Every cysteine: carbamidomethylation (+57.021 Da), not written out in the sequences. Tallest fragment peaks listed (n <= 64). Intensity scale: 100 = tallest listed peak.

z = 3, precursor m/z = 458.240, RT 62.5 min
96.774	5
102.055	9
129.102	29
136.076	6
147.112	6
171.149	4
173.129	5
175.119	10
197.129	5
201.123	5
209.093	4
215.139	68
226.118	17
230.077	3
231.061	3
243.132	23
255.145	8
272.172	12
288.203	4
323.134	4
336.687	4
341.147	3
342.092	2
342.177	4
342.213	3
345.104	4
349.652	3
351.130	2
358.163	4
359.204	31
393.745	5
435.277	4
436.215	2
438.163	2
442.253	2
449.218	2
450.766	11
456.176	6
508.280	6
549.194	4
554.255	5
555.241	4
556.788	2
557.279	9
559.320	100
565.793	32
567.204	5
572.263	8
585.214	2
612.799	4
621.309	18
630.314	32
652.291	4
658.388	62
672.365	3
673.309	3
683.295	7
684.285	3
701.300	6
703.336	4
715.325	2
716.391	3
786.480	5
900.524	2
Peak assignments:
175.119  y1+
272.172  y2+
359.204  y3+
559.320  y5+
658.388  y6+
786.480  y7+
393.745  y7++
900.524  y8+
450.766  y8++
508.280  y9++
565.793  y10++
630.314  y11++
243.132  b2+
358.163  b3+
715.325  b6+
255.145  y2-NH3+
342.177  y3-NH3+
442.253  y8-NH3++
556.788  y10-H2O++
557.279  y10-NH3++
621.309  y11-H2O++
349.652  b6-NH3++
449.218  b8-H2O++
215.139  a2+
173.129  internal VT-CO
201.123  internal VT
230.077  internal DN
231.061  internal DD
342.213  internal NKV
345.104  internal DDN
102.055  Imm-E
First choice: LEDDNKVTVSPR
P(correct): 0.99
Modified residues: none; Formula: C57H97N17O22; Calculated monoisotopic mass: 1371.6994 Da; Backbone bonds with an ion: 10 of 11; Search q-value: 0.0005; Peptide ends: one end was not made by the enzyme; Order not shown by the fragments: T8-V9

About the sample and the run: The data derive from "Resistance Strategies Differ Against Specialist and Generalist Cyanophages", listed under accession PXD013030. Conditions of this sample: organism: Synechococcus; treatment: cyanophage infection. Proteins were proteolysed with trypsin. Peptides were fragmented with HCD and the spectra were recorded on Q Exactive.